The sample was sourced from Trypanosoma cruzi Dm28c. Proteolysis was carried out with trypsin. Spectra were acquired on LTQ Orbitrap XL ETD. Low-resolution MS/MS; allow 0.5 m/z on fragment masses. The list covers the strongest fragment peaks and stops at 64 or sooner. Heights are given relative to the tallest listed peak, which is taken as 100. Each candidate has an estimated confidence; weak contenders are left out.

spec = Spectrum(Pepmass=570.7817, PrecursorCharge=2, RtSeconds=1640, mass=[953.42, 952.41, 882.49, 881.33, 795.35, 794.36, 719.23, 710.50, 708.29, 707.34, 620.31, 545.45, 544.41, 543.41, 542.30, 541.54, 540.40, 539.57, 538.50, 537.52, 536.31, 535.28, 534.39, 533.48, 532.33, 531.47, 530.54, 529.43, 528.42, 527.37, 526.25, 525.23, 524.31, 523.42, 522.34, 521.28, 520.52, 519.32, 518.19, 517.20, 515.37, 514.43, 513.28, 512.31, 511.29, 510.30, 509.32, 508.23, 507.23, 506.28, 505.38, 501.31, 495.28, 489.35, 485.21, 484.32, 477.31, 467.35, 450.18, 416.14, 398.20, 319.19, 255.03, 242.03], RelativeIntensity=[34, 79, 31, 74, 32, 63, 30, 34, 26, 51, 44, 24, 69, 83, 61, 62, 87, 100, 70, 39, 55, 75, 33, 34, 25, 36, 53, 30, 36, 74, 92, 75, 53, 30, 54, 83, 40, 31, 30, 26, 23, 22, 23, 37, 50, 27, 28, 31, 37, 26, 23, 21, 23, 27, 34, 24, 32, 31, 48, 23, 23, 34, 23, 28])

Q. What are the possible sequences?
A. TSASSSVAMTAK
Confidence: 99%
Next best: nothing close

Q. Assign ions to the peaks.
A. {"319.19": "y3 +TAK", "450.18": "y4 +M", "521.28": "y5 +A", "620.31": "y6 +V", "707.34": "y7 +S", "794.36": "y8 +S", "398.20": "y8(2+)", "881.33": "y9 +S", "952.41": "y10 +A", "242.03": "b3-H2O", "416.14": "b5-H2O", "708.29": "y7+i", "795.35": "y8+i", "882.49": "y9+i", "953.42": "y10+i"}

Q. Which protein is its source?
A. Uncharacterized protein (TCDM_09134, V5AQR9), residues 196 to 207.